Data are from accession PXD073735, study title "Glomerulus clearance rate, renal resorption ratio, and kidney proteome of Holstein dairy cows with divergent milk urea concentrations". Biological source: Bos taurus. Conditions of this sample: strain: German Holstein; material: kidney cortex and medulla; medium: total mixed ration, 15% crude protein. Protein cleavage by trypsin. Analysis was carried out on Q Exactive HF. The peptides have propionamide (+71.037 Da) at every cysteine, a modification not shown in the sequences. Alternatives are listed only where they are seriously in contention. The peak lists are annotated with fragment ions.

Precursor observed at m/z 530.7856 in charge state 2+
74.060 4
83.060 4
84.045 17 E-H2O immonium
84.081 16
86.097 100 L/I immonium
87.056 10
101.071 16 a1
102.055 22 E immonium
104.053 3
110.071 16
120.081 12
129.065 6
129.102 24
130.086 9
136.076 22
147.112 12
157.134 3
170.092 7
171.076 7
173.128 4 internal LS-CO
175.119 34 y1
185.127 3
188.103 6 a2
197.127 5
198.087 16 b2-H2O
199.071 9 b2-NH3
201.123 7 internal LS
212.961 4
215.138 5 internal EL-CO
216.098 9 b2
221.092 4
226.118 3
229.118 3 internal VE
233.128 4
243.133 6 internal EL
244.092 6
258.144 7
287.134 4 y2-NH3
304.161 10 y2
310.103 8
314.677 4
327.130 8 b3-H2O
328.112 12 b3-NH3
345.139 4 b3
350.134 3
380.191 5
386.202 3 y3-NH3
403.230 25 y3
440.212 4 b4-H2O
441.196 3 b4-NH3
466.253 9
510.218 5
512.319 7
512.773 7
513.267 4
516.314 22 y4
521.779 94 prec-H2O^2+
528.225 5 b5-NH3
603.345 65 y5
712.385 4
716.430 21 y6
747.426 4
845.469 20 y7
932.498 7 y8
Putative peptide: QSELSIVER (secure, 99%)
Elemental formula: C44H77N13O17; Precursor error: +0.6 ppm; Explained intensity: 69%; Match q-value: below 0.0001; Protein's organism: Bos taurus